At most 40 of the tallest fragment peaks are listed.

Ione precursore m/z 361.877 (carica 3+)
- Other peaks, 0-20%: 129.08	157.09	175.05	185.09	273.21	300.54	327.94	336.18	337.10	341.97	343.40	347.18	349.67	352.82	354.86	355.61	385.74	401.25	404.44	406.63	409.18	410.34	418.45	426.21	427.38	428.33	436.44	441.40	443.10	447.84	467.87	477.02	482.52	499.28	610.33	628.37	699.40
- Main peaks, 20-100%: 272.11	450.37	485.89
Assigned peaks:
y2+	272.11
y3+	401.25
y6++	336.18
y7++	385.74
y8++	450.37
y9++	485.89
b2+	185.09
b8++	406.63
y8-H2O++	441.40
a2+ or y1-H2O+	157.09
Leading candidate: LAEVAAKEPR [confident, 99%]
PTMs: none; Chemical formula: C47H82N14O15; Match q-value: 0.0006; Measured neutral mass: 1082.609 Da

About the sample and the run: Proteins were cut into peptides with trypsin. Instrument: LTQ Orbitrap; fragmentation: CID. Fragment m/z values are accurate only to about 0.5.